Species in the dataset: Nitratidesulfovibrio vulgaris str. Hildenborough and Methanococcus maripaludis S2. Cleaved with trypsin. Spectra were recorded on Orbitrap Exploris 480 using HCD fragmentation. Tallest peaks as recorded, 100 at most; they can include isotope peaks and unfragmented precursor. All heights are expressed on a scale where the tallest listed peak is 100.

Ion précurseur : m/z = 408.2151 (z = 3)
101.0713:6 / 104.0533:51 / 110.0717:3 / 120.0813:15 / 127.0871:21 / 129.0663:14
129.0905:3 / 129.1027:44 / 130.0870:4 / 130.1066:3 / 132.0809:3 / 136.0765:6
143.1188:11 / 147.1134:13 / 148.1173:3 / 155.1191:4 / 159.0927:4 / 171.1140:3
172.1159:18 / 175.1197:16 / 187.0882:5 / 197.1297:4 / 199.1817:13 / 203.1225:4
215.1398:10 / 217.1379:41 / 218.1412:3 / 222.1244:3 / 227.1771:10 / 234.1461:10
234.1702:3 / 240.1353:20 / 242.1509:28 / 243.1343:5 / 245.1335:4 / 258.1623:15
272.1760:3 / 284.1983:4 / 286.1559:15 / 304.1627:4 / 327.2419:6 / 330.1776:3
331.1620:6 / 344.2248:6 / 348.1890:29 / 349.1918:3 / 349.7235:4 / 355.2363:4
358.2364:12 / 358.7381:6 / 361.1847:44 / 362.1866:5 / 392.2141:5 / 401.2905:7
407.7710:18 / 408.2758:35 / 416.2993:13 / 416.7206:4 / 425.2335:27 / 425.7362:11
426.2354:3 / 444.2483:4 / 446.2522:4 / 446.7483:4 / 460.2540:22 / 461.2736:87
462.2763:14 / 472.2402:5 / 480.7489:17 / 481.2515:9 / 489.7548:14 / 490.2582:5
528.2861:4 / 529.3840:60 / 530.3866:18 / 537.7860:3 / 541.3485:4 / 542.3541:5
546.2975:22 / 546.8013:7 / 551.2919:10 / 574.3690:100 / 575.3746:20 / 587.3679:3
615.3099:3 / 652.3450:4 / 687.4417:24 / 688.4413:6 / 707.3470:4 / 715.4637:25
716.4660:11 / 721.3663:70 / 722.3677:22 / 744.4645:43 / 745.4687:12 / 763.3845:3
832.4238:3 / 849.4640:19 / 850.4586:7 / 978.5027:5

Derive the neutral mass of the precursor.
Evaluating 3 × (m/z − 1.00728) gives 1221.623 Da.

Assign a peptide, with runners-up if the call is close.
MLEKFNVGER
Certainty: 0.99

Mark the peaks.
y1 (175.12) | y2 (304.16) | y3 (361.18) | y4 (460.25) | y6 (721.37) | y7 (849.46) | y7²⁺ (425.23) | y8 (978.50) | y8²⁺ (489.75) | y9²⁺ (546.30) | b2 (245.13) | b6 (763.38) | y2-H2O (286.16) | y7-NH3²⁺ (416.72) | y8-H2O²⁺ (480.75) | y9-NH3²⁺ (537.79) | a2 (217.14) | M immonium (104.05) | F immonium (120.08) | a2 M+1 (218.14) | y3 M+1 (362.19) | y7²⁺ M+1 (425.74) | y7²⁺ M+2 (426.24) | y8-H2O²⁺ M+1 (481.25) | y8²⁺ M+1 (490.26) | y9²⁺ M+1 (546.80) | y6 M+1 (722.37)
Likely interfering peptide: AGLLLNSK (2+, m/z 408.26): b2 (129.07) | y1 (147.11) | y2 (234.15) | b3 (242.15) | y3 (348.19) | b4 (355.24) | y4 (461.27) | y6 (687.44) | y7 (744.46)